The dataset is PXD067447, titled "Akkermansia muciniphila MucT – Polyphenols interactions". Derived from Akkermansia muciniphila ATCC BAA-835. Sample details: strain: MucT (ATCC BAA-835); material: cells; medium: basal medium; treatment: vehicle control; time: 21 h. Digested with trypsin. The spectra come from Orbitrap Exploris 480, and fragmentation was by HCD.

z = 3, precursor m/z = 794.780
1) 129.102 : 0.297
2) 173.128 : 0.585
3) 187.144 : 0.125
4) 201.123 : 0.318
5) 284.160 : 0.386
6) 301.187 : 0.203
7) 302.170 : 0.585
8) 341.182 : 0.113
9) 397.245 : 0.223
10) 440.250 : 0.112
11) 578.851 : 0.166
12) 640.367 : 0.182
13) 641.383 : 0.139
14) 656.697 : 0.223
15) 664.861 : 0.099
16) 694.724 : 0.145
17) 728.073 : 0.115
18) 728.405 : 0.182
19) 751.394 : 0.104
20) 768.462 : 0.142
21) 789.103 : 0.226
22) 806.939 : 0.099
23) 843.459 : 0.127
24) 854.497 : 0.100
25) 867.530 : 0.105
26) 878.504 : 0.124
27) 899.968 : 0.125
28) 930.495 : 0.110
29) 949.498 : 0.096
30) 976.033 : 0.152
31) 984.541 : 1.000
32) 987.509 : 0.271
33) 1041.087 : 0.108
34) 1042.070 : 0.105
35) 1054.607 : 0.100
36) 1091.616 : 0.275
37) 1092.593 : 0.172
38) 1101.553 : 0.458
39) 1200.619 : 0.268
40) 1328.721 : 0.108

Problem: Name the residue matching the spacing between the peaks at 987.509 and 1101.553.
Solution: The distance between the peaks is 114.044, which fits the residue mass of asparagine (N), 114.043.

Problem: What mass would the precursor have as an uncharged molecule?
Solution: With 1.00728 as the proton mass, (m/z − 1.00728) × 3 = 2381.318 Da.

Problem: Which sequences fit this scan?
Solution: SITLPDKVTVKVNGSSVQVEGPK (near certain, 99%)

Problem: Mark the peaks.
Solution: y1-H2O = 129.102, a2 = 173.128, b2 = 201.123, b3-H2O = 284.160, y3 = 301.187, b3 = 302.170, internal PDK = 341.182, b4-H2O = 397.245, internal PDKV = 440.250, internal PDKVTV = 640.367, b12 2+ = 641.383, y13 2+ = 664.861, y21 3+ = 728.073, y21 3+ iso1 = 728.405, precursor-NH3 3+ = 789.103, y8 = 843.459, b8 = 854.497, y17 2+ = 878.504, y9 = 930.495, y19-NH3 2+ = 976.033, y19 2+ = 984.541, y10 = 987.509, y20 2+ = 1041.087, b10 = 1054.607, y21 2+ = 1091.616, y11 = 1101.553, y12 = 1200.619, y13 = 1328.721